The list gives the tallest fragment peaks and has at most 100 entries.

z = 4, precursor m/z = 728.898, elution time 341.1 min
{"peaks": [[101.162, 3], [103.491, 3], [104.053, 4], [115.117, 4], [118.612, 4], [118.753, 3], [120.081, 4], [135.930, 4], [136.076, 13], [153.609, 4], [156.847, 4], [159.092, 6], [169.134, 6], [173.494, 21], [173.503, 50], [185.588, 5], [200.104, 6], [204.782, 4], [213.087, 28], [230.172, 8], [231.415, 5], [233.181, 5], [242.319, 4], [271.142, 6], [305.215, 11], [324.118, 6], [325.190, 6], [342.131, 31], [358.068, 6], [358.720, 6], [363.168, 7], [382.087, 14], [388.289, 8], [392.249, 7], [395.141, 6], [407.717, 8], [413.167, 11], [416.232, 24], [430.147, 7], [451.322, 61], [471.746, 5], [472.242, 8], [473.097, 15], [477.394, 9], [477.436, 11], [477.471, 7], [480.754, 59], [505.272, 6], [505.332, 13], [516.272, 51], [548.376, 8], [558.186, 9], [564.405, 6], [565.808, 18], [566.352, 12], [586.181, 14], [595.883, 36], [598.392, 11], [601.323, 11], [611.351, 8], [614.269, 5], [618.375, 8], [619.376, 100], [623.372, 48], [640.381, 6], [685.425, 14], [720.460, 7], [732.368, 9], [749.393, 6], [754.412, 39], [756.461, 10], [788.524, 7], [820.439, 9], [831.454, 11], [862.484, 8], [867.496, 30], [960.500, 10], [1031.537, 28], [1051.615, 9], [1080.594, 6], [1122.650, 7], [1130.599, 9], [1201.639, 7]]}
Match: [TMTpro]-SINPDEAVAYGAAVQAAILMGDK[TMTpro]
Match confidence: near certain, 99%
Modifications: a TMTpro tag on the N-terminus and a TMTpro tag on K23
Elemental formula: C116[13C]14H212N28[15N]4O40S
Calculated mass: 2911.5610 Da
Bond coverage: 15 of 22
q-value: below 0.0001
Neutral mass: 2911.563 Da
Fragment annotation: immonium M (104.053); immonium Y (136.076); GAA internal (200.104); QAA internal (271.142); tag ion (305.215); PDE-H2O internal (324.118); INP internal (325.190); PDE internal (342.131); AYGA internal (363.168); b1 (392.249); PDEA internal (413.167); y1 (451.322); b2 (505.332); y2 (566.352); b3 (619.376); y3 (623.372); y4 (754.412); b5 (831.454); y5 (867.496); b6 (960.500); b7 (1031.537); y7 (1051.615); y8 (1122.650); b8 (1130.599); b9 (1201.639)

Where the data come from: organism=Mus musculus. Enzyme used for proteolysis: trypsin. The measurements used Orbitrap Fusion as the mass spectrometer and HCD for fragmentation.